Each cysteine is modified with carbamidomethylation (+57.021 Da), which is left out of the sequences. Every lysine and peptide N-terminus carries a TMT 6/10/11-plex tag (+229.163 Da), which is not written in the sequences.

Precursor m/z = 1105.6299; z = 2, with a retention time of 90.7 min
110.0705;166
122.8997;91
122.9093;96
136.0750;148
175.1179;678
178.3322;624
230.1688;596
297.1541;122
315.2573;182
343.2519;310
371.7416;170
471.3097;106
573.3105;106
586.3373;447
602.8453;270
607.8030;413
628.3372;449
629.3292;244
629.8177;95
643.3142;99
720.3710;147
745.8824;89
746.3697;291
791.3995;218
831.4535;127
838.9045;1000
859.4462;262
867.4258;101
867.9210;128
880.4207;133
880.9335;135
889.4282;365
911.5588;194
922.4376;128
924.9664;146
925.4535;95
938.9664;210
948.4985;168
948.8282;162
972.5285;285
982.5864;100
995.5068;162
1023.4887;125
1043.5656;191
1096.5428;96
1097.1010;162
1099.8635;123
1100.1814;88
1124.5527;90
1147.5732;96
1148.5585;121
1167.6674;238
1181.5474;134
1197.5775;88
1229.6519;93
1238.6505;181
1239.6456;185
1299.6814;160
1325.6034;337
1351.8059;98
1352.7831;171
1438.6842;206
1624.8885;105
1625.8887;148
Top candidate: IQDCLLAGQAPQALTLLR - confident, 99%
PTMs: only the fixed ones
Elemental formula: C94[13C]4H169N26[15N]O28S
Error: -0.1 ppm
Matched intensity: 36%
Protein: Protein timeless homolog (TIMELESS, Q9UNS1)
Position in protein: 603-620
Protein's organism: Homo sapiens
Ion assignments: 175.1179: y1, 230.1688: cleaved tag, 297.1541: int(QAP), 315.2573: a1, 343.2519: b1, 471.3097: b2, 586.3373: b3, 746.3697: b4, 831.4535: a5, 859.4462: b5, 911.5588: y8, 972.5285: b6, 982.5864: y9, 1043.5656: b7, 1097.1010: parent-NH3 2+, 1167.6674: y11, 1299.6814: b10, 1351.8059: y13, 1624.8885: y15, 1625.8887: y15 isotope

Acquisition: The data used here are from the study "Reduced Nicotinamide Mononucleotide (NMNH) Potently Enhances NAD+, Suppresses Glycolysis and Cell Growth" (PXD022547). The specimen is from Homo sapiens. Experimental condition: material: cultured cells. Peptides were generated by digestion with trypsin. Fragment spectra were generated by HCD and measured on Orbitrap Fusion Lumos.